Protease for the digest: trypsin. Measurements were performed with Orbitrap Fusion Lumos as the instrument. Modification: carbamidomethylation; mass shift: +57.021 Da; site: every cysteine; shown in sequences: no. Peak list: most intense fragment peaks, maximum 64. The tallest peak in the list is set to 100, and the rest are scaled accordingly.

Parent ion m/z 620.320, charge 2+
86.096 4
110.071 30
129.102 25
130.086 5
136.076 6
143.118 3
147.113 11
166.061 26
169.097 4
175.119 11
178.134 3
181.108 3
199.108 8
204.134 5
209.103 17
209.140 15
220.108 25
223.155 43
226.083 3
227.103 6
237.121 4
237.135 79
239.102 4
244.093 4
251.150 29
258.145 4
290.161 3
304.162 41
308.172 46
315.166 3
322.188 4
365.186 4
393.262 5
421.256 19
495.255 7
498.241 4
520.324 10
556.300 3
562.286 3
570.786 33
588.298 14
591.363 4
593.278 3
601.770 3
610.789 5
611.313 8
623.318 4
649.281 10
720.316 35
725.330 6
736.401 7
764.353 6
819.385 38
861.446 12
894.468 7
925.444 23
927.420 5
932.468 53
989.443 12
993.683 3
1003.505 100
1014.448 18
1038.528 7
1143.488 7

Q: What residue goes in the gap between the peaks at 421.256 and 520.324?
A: The spacing of 99.068 matches valine (V), whose residue mass is 99.068.

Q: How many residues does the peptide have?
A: 11 residues in total.

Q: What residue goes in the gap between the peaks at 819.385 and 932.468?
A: The residue matching the gap of 113.083 is leucine or isoleucine (L/I), residue mass 113.084.

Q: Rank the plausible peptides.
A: VHALVATEDER 99%

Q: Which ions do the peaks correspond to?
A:
175.119: y1
304.162: y2
649.281: y5
720.316: y6
819.385: y7
932.468: y8
1003.505: y9
570.786: y10++
237.135: b2
308.172: b3
421.256: b4
520.324: b5
591.363: b6
290.161: b3-H2O
209.140: a2
393.262: a4
611.313: precursor-H2O++
181.108: int. HA-CO
209.103: int. HA
322.188: int. HAL
86.096: Imm-L/I
110.071: Imm-H

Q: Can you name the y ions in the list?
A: y1, y2, y5, y6, y7, y8, y9 and y10.

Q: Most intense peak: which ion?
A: Assignment for m/z 1003.505: y9, i.e. the last 9 residues (ALVATEDER), charge 1+.

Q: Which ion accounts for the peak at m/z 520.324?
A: For m/z 520.324, the assignment is b5: the first 5 residues (VHALV), charge 1+.